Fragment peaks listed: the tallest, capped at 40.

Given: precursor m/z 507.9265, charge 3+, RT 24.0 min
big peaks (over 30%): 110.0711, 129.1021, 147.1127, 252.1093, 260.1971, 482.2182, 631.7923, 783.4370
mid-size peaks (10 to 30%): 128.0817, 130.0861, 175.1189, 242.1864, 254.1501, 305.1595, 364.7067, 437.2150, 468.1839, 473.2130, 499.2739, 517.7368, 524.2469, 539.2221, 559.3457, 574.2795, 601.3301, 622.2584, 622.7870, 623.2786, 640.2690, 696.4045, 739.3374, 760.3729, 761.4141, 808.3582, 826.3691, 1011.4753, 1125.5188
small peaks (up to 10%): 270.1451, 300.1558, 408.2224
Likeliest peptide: HNSEATVSHALDIK (very strong, 99%)
Modified residues: none; Formula: C64H104N20O23; Calculated monoisotopic mass: 1520.7583 Da; Precursor mass error: -0.4 ppm; Explained intensity: 79%; Bonds covered: 11 of 13; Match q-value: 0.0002; Neutral mass: 1520.758 Da; Cleavage: one end was not made by the enzyme
Labelled peaks:
imm(H) 110.0711
y1-H2O 129.1021
y1-NH3 130.0861
y1 147.1127
y2-H2O 242.1864
b2 252.1093
y2 260.1971
ALD internal 300.1558
HALD internal 437.2150
b4 468.1839
b9-H2O(2+) 473.2130
b9(2+) 482.2182
b10(2+) 517.7368
b5 539.2221
y5 559.3457
b11(2+) 574.2795
b6-H2O 622.2584
b12-H2O(2+) 622.7870
b12-NH3(2+) 623.2786
b12(2+) 631.7923
b6 640.2690
y6 696.4045
b7 739.3374
y7 783.4370
b8-H2O 808.3582
b8 826.3691

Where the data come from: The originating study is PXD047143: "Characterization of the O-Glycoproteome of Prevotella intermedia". Species sampled: Prevotella intermedia ATCC 25611 = DSM 20706. Peptides were generated by digestion with trypsin. Instrument = Orbitrap Fusion Lumos.